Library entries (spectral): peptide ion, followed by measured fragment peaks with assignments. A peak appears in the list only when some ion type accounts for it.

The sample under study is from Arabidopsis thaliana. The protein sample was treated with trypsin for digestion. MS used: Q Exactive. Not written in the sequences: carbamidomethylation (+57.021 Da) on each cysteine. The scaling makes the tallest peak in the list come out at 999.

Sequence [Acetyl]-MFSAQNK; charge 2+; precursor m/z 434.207
<pre>
(120.082, 999) imm(F)
(129.103, 186) y1-H2O+
(130.087, 58) y1-NH3+
(131.081, 12) int. SA-CO
(141.067, 32) int. SA-H2O
(146.064, 194) a1+
(147.114, 83) y1+
(159.077, 29) int. SA
(174.059, 60) b1+
(200.104, 44) int. AQ
(207.114, 106) int. FS-CO
(217.099, 41) int. FS-H2O
(235.109, 57) int. FS
(243.110, 19) int. QN
(243.145, 20) y2-H2O+
(244.130, 44) y2-NH3+
(261.157, 190) y2+
(287.135, 29) int. SAQ
(321.128, 17) b2+
(347.682, 15) y6++
(371.205, 56) y3-H2O+
(372.189, 89) y3-NH3+
(389.217, 36) y3+
(401.179, 16) int. SAQN
(460.254, 180) y4+
(529.275, 17) y5-H2O+
(530.263, 27) y5-NH3+
(547.286, 393) y5+
(694.355, 126) y6+
</pre>
Estimated confidence: confident

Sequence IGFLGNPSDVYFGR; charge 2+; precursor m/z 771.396
<pre>
(120.082, 620) imm(F)
(136.076, 70) imm(Y)
(171.114, 45) b2+
(175.120, 41) y1+
(205.098, 37) int. GF
(212.105, 32) int. NP
(232.141, 25) y2+
(285.157, 42) int. LGN
(290.187, 22) a3+
(300.118, 35) int. PSD
(318.182, 297) b3+
(375.202, 34) int. GFLG
(379.209, 34) y3+
(470.730, 46) y8++
(488.287, 23) b5+
(542.271, 150) y4+
(585.306, 80) b6-NH3+
(641.344, 220) y5+
(756.371, 38) y6+
(843.404, 95) y7+
(922.457, 28) y8-H2O+
(923.441, 33) y8-NH3+
(940.458, 999) y8+
(1054.502, 192) y9+
(1111.521, 627) y10+
(1224.600, 108) y11+
</pre>
Estimated confidence: confident